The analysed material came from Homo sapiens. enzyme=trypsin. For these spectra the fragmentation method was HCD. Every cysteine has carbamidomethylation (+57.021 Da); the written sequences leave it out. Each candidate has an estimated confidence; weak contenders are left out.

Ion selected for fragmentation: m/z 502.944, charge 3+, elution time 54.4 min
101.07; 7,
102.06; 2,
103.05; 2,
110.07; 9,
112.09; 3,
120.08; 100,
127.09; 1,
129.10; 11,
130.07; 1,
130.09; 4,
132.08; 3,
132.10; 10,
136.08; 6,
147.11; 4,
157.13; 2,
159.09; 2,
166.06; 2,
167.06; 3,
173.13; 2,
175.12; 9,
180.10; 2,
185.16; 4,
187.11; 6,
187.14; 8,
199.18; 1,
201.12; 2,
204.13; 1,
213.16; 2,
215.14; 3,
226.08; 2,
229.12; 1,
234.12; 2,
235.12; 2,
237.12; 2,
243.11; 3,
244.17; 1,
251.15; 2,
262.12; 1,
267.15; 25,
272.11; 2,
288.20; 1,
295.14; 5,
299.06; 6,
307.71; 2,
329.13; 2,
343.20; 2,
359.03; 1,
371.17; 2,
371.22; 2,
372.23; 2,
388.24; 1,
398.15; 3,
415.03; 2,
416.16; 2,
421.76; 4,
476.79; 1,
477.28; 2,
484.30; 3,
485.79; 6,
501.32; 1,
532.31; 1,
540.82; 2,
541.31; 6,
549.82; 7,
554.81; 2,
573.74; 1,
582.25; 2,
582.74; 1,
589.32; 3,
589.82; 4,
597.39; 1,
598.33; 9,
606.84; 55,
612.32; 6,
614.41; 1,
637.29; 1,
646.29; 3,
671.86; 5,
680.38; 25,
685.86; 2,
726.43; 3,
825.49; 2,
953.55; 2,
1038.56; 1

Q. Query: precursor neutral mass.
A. 1505.810 Da, which is the difference m/z − 1.00728 multiplied by 3.

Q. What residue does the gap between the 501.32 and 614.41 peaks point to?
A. Observed difference: 113.09. Matching residue: leucine or isoleucine (L/I). Residue mass: 113.08.

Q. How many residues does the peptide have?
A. Residues: 12.

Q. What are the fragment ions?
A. 120.08 -> F immonium, 606.84 -> y10 2+, 680.38 -> y11 2+, 267.15 -> a2, 598.33 -> y10-NH3 2+, 175.12 -> y1, 549.82 -> y9 2+, 101.07 -> Q immonium, 541.31 -> y9-NH3 2+, 485.79 -> y8 2+, 671.86 -> y11-NH3 2+, 295.14 -> b2, 421.76 -> y7 2+, 726.43 -> y6-NH3, 243.11 -> int(NQ), 112.09 -> R-NH3 immonium, 484.30 -> y4-NH3, 540.82 -> y9-H2O 2+, 102.06 -> E immonium, 371.17 -> int(NQQ), 372.23 -> y6 2+, 201.12 -> int(VE-CO), 371.22 -> y3-NH3, 953.55 -> y8-NH3, 477.28 -> y8-NH3 2+, 307.71 -> y5 2+, 825.49 -> y7-NH3, 234.12 -> int(FN-CO), 476.79 -> y8-H2O 2+, 229.12 -> int(VE), 614.41 -> y5, 262.12 -> int(FN), 501.32 -> y4, 597.39 -> y5-NH3, 388.24 -> y3

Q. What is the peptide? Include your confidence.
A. FFNQQVEILGRR
ID confidence: 0.99

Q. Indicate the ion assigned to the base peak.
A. The identity of the m/z 120.08 peak is F immonium: the immonium ion of phenylalanine.

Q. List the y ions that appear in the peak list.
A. y1, y3, y4, y5, y6, y7, y8, y9, y10 and y11.

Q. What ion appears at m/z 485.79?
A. The m/z 485.79 peak is y8 2+, meaning the last 8 residues (QVEILGRR), charge 2+.